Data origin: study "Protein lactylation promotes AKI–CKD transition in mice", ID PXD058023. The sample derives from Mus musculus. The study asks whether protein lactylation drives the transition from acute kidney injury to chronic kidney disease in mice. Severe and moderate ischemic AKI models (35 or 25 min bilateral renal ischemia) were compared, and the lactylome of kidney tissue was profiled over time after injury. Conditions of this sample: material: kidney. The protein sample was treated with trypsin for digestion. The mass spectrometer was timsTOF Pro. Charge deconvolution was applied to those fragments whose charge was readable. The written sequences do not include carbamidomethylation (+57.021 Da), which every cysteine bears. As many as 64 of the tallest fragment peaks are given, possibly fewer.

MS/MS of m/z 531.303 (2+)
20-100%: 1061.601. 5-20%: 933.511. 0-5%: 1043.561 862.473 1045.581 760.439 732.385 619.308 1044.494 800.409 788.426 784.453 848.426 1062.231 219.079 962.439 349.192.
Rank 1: KADALK(hib)AMK (40%)
What each peak is: 349.192 -> y3; 784.453 -> b7; 862.473 -> y7; 933.511 -> y8; 1061.601 -> precursor